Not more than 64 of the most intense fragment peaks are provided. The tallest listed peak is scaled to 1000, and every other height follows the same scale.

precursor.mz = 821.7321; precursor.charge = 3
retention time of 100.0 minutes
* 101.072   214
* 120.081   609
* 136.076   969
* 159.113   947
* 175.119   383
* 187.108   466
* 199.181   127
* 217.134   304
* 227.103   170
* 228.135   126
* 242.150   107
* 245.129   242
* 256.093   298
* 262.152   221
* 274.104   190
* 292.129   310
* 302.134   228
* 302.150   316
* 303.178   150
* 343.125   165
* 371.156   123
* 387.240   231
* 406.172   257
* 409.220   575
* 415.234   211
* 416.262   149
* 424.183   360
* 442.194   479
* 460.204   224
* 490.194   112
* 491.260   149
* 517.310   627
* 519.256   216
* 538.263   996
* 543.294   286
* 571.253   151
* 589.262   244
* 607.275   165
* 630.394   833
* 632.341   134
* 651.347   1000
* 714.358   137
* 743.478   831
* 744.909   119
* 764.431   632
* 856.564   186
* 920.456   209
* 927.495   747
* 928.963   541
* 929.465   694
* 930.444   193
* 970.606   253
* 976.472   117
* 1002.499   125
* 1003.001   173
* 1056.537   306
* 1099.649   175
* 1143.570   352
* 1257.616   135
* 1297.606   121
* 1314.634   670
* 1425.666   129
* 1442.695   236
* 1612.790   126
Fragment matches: 175.119 y1 +R, 262.152 y2 +S, 409.220 y3 +F, 538.263 y4 +E, 651.347 y5 +I, 764.431 y6 +L, 927.495 y7 +Y, 1056.537 y8 +E, 1143.570 y9 +S, 1257.616 y10 +N, 1314.634 y11 +G, 1442.695 y12 +Q, 1612.790 y14 +GL, 928.963 y16++ +PF, 1002.499 y17++ +F, 187.108 b2 +SV, 302.134 b3 +D, 460.204 b5 +SA, 607.275 b6 +F, 1297.606 y11-NH3, 1425.666 y12-NH3, 920.456 y16-NH3++, 371.156 b4-H2O, 442.194 b5-H2O, 589.262 b6-H2O, 159.113 a2, 217.134 int FP-CO, 242.150 int LQ, 245.129 int FP, 256.093 int DSA-H2O, 274.104 int DSA, 302.150 int PFG, 415.234 int PFGL, 543.294 int PFGLQ, 101.072 Imm-Q, 120.081 Imm-F, 136.076 Imm-Y, 929.465 y16++ isotope, 1003.001 y17++ isotope
Assignment: SVDSAFPFGLQGNSEYLIEFSR (prob. 99%)
Molecular formula: C112H163N27O36; Mass error: -0.4 ppm; Explained intensity: 70%; Backbone bonds with an ion: 17 of 21; From protein: Cingulin-like protein 1 (CGNL1, Q0VF96); Organism: Homo sapiens
Likely also present: YQNILEQSPEYENLLLTLQR (3+), giving 292.129 b2, 303.178 y2, 406.172 b3, 416.262 y3, 517.310 y4, 519.256 b4, 630.394 y5, 632.341 b5, 743.478 y6, 856.564 y7, 970.606 y8, 976.472 b8, 1099.649 y9

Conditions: The sample was prepared from Homo sapiens. Triton X-100/TBS protein extraction, ProteoMiner low-abundance protein enrichment, tryptic digestion, peptide fractionation; LC-MS/MS on Q Exactive HF with PRM verification. Sample conditions: material: kidney tissue; method: LC-MS/MS, Q Exactive HF. enzyme=trypsin. Fragmented using HCD.